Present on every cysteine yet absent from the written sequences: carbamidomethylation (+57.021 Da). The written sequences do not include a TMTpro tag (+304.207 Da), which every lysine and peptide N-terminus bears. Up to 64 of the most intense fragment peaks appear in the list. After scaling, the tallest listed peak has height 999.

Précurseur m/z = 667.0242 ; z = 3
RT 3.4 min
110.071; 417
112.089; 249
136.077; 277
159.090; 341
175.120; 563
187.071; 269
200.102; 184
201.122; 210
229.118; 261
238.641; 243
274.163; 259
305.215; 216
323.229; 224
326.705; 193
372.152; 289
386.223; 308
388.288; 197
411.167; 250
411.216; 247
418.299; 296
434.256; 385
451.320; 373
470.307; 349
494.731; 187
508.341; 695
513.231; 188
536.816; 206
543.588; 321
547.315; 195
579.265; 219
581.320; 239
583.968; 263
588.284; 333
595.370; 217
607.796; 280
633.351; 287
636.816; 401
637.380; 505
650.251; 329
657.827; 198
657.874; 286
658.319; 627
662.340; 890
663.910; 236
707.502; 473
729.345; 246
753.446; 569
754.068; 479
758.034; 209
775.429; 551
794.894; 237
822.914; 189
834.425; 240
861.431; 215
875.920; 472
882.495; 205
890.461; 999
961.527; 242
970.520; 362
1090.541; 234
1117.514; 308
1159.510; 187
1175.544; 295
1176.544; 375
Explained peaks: 451.320 y(1); 508.341 y(2); 595.370 y(3); 753.446 y(5); 882.495 y(6); 547.315 b(3); 662.340 b(4); 775.429 b(5); 890.461 b(6); 305.215 whole tag
Interpretation: NGADIDVQEGTSGK (99%)
Formula: C71[13C]14H141N19[15N]4O31; Calculated mass: 1998.0515 Da; Error: -0.4 ppm; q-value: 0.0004; Protein match: NF-kappa-B inhibitor epsilon (NFKBIE, O00221); Taxon: Homo sapiens; Precursor neutral mass: 1998.051 Da; Residues whose order the peaks leave open: N1-A3, V7-Q8, G10-T11

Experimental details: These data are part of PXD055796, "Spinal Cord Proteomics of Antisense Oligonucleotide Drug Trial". The sample was prepared from Homo sapiens. Protease for the digest: trypsin. MS/MS on Orbitrap Astral, fragmentation by HCD.